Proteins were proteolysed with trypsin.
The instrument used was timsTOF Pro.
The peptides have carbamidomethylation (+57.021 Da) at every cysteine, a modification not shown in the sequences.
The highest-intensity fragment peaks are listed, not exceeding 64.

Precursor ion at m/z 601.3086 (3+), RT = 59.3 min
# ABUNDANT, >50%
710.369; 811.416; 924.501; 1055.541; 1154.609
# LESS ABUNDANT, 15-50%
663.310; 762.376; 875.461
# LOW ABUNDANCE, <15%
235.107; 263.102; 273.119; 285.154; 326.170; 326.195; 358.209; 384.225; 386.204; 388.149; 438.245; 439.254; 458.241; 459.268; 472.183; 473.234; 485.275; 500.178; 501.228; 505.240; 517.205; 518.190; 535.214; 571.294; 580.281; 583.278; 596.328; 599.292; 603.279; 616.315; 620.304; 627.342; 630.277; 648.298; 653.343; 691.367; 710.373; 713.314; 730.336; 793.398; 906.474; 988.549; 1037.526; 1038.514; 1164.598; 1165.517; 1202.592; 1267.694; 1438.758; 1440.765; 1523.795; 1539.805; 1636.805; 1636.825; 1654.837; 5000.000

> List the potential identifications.
FDTGNIVMITGGHNLGR
Reliability: 99%

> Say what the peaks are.
a2 235.107
b2 263.102
internal TGN 273.119
internal GNI 285.154
internal GNIV 384.225
internal TGNI 386.204
internal DTGN 388.149
internal NIVM 458.241
y4 459.268
b5-H2O 517.205
b5-NH3 518.190
b5 535.214
y5 596.328
a6 620.304
b6 648.298
y6 653.343
y13^2+ 691.367
y7 710.369
b7-NH3 730.336
y8 811.416
y9 924.501
y10-H2O 1037.526
y10-NH3 1038.514
y10 1055.541
y11 1154.609
y12 1267.694
y14 1438.758
y15 1539.805
y16-H2O 1636.825
y16 1654.837
Likely co-fragmented peptide: DPLIVSAGWDK, charge 2, m/z 600.82; its peaks: b3 326.170, b4 439.254, y4 505.240, y6 663.310, y7 762.376, y8 875.461, y9 988.549